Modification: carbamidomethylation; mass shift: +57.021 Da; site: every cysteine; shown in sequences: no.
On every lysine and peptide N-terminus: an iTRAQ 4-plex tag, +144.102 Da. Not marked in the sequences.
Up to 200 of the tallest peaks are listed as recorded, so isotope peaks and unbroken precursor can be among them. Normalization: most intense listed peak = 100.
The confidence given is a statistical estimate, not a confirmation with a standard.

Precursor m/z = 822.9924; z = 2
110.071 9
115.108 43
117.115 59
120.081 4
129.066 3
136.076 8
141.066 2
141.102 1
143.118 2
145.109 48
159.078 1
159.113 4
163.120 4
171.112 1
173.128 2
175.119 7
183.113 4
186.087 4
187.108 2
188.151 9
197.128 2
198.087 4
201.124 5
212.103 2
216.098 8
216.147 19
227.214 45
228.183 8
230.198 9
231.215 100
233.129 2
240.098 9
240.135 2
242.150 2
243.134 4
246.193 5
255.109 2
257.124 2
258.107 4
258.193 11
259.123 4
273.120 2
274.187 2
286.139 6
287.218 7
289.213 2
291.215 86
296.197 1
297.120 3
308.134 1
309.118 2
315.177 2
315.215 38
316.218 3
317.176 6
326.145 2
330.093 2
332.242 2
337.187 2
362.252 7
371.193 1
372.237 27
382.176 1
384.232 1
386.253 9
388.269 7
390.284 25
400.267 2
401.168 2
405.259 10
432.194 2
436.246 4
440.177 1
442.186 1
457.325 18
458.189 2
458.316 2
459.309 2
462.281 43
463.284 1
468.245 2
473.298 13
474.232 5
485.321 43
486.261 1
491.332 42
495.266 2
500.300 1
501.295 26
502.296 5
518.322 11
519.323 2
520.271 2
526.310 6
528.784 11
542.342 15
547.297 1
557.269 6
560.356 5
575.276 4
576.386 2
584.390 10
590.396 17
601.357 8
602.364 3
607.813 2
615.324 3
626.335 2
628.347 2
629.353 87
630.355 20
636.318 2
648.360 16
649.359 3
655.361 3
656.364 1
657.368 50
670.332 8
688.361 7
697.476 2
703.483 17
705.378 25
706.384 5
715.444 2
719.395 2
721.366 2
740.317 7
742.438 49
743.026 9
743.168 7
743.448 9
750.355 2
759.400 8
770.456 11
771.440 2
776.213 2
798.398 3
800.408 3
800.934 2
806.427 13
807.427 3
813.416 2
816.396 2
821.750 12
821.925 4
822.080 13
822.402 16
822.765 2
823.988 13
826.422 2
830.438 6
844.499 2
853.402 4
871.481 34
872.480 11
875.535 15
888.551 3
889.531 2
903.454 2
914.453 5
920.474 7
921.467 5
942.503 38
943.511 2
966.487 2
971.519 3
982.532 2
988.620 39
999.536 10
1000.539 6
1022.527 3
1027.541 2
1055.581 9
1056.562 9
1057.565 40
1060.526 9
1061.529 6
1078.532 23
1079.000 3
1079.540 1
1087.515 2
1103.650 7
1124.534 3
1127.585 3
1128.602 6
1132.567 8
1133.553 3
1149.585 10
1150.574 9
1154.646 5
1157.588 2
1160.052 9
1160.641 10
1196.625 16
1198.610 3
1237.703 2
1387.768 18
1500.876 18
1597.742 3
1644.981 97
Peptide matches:
1. IGGLGN[Deamidated]LGDIVTVK [high, 99%]
Chemical formula: C68[13C]6H129N17[15N]2O22
Error: +0.1 ppm
Matched intensity: 39%
Bond coverage: 12 of 13
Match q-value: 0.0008
Observed mass: 1643.970 Da
Identified fragments:
  115.108 reporter ion
  117.115 reporter ion
  145.109 whole tag
  230.198 a1
  258.193 b1
  274.187 y1-17
  286.139 internal LGN[Deamidated]
  287.218 a2
  291.215 y1
  315.215 b2
  316.218 b2 isotope
  372.237 b3
  390.284 y2
  401.168 internal N[Deamidated]LGD
  457.325 a4
  485.321 b4
  491.332 y3
  542.342 b5
  590.396 y4
  657.368 b6
  703.483 y5
  770.456 b7
  875.535 y7
  942.503 b9
  943.511 b9 isotope
  988.620 y8
  1055.581 b10
  1103.650 y9
  1154.646 b11
  1237.703 b12-18
  1644.981 prec

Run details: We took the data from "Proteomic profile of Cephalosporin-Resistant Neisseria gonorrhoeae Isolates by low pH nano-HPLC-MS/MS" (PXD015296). Sample from Neisseria gonorrhoeae. Cells grown 20 h on GC agar, lysed in urea/SDS with sonication, reduced, alkylated, acetone-precipitated, trypsin-digested, iTRAQ 4plex labelled and pooled; high-pH RP fractionation into 12 fractions; nano-LC C18 on Q Exactive. Proteins were digested with trypsin. The measurements were made on Q Exactive.